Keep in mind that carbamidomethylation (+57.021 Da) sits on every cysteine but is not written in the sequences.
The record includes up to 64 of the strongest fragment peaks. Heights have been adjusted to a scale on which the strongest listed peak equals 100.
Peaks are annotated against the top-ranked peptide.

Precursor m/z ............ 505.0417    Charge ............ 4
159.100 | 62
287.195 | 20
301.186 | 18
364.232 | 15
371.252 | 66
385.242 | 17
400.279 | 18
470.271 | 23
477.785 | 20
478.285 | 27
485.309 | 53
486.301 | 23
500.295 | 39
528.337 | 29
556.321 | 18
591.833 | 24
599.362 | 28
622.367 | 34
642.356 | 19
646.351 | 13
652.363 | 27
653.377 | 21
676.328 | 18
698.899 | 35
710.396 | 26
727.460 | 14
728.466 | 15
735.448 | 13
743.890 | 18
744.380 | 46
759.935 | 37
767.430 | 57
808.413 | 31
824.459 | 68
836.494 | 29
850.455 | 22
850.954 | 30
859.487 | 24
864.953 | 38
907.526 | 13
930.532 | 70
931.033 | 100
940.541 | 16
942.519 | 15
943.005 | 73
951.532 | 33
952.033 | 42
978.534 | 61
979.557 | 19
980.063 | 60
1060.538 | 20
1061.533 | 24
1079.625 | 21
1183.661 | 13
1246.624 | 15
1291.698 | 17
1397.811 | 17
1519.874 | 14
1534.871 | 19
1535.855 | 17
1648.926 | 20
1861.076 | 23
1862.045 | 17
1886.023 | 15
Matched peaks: [(159.100, "z1 +R"), (371.252, "z3 +IV"), (500.295, "z4 +E"), (599.362, "z5 +V"), (727.460, "z6 +K"), (364.232, "z6 2+"), (470.271, "z8 2+ +DP"), (556.321, "z10 2+ +AT"), (591.833, "z11 2+ +A"), (642.356, "z12 2+ +T"), (698.899, "z13 2+ +I"), (767.430, "z14 2+ +H"), (859.487, "z16 2+ +AI"), (951.532, "z18 2+ +SP"), (301.186, "c3 +VSP"), (485.309, "c5 +AI"), (622.367, "c6 +H"), (735.448, "c7 +I"), (836.494, "c8 +T"), (907.526, "c9 +A"), (1079.625, "c11 +AT"), (1291.698, "c13 +DP"), (646.351, "c13 2+"), (710.396, "c14 2+ +K"), (759.935, "c15 2+ +V"), (824.459, "c16 2+ +E"), (930.532, "c18 2+ +IV"), (728.466, "z6+H"), (940.541, "z8+H"), (1183.661, "z11+H"), (931.033, "c18 2+ 13C"), (952.033, "z18 2+ 13C")]
Sequence: VSPAIHITAATDPKVEIVR
Assignment confidence: near certain, 99%
PTMs: none | Formula: C90H153N25O27 | Monoisotopic mass: 2016.1368 Da | Precursor error: +0.5 ppm | Intensity explained: 56% | Backbone bonds with an ion: 13 of 18 | Protein match: Protein bassoon (Bsn, O88737) | Stretches of unproven order: S2-P3, A4-I5, A10-T11, D12-P13, I17-V18

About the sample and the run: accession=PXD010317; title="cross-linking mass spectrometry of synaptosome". Organism of origin: Mus musculus. The sample: run type: fraction series; strain: C57BL/6; material: hippocampus; extract: synaptosome fraction; treatment: DSSO cross-linking; fraction: SCX fraction 17. Digest: trypsin. Instrument and fragmentation method: LTQ Orbitrap Elite, ETD.